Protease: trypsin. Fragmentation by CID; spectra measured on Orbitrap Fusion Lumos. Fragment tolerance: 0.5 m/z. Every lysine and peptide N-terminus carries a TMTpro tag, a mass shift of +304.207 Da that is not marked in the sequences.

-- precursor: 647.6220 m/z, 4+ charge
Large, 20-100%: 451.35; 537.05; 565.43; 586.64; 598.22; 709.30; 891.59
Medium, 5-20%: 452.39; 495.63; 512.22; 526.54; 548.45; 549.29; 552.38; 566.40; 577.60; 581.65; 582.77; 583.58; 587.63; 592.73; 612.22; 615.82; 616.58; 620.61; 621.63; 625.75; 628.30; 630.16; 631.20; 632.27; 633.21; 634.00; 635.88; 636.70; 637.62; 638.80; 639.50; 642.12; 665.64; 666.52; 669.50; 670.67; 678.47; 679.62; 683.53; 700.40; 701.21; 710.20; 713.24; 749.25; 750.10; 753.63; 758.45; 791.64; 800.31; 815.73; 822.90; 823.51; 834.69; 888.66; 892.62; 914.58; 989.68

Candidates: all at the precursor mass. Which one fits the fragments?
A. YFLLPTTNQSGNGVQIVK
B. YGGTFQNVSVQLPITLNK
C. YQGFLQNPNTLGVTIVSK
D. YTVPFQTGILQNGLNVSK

B
b and y ion matches: 3 for A, 13 for B, 4 for C and 4 for D.

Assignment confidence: high
Annotated peaks: y1 +K = 451.35 | y2 +N = 565.43 | y3 +L = 678.47 | y6 +PIT = 989.68 | y9++ +VQL = 665.64 | y10++ +S = 709.30 | y11++ +V = 758.45 | y12++ +N = 815.73 | b4 = 683.53 | b8++ = 586.64 | b9++ +S = 630.16 | b12++ +VQL = 800.31 | y1 isotope = 452.39 | y2 isotope = 566.40